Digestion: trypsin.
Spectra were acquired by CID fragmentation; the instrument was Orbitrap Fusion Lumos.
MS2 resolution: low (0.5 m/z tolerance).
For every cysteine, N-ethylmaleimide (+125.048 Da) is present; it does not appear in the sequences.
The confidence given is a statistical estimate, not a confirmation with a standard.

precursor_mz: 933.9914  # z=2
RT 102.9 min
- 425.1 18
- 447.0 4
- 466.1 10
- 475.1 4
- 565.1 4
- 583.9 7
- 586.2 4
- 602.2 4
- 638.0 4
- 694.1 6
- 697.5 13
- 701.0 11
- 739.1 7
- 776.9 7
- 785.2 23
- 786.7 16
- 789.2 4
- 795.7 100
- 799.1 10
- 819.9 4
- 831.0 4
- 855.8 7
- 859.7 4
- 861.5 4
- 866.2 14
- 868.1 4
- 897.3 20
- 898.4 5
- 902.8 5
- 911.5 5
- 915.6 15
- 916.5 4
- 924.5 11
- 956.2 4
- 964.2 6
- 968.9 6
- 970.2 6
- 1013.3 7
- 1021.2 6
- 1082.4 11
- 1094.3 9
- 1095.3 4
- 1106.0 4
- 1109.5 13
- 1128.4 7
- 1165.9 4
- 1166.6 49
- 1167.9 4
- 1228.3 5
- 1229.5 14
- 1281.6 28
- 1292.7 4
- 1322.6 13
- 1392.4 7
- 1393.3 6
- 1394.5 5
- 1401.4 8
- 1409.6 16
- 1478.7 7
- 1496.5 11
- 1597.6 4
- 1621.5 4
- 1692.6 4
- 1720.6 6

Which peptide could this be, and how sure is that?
{"YLPVLDGPDGTHNVTLR": "confident, 99%"}

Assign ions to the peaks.
* 602.2 = y5+
* 739.1 = y6+
* 897.3 = y8+
* 1109.5 = y10+
* 1166.6 = y11+
* 1281.6 = y12+
* 795.7 = y15++
* 586.2 = b5+
* 701.0 = b6+
* 970.2 = b9+
* 1128.4 = b11+
* 1478.7 = b14+
* 1692.6 = b16+
* 786.7 = y15-H2O++
* 924.5 = prec-H2O++
* 898.4 = y8+ isotope

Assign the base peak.
Ion y15++ is the peak at m/z 795.7: the last 15 residues (PVLDGPDGTHNVTLR), charge 2+.

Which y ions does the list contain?
y5, y6, y8, y10, y11, y12 and y15.